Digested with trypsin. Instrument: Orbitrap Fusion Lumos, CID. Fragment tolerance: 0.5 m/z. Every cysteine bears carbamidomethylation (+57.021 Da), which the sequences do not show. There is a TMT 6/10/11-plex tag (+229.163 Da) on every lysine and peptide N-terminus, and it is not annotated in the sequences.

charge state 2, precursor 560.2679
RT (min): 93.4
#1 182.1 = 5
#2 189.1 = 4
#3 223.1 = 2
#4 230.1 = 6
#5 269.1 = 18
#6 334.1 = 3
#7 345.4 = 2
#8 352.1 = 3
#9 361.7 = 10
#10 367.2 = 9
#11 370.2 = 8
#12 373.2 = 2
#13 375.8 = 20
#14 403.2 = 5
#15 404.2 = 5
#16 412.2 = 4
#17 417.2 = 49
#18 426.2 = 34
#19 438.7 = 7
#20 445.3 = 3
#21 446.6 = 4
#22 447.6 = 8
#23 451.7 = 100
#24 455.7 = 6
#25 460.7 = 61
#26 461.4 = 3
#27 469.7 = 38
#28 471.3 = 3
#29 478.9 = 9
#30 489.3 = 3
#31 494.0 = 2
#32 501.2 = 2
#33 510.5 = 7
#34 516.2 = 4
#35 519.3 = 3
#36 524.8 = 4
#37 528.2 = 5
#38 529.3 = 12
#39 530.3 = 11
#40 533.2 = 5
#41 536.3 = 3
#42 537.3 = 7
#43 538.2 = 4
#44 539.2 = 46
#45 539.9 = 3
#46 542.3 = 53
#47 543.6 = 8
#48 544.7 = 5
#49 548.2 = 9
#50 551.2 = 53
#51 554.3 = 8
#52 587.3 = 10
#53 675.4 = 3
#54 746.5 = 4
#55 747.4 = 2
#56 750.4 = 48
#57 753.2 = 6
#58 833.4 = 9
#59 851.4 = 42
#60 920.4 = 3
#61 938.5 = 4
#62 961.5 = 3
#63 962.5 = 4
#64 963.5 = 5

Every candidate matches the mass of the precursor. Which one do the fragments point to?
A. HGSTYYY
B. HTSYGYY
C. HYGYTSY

C fits best. Compare the matched b and y ions: 6 for A, 6 for B and 14 for C.

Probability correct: 99%
Annotation: y1 182.1, y2 269.1, y3 370.2, y4 533.2, y6 753.2, b1 367.2, b2 530.3, b3 587.3, b4 750.4, b4++ 375.8, b5 851.4, b5++ 426.2, b6 938.5, b6++ 469.7, y3-H2O 352.1, b5-H2O 833.4, b6-H2O 920.4, prec-H2O++ 551.2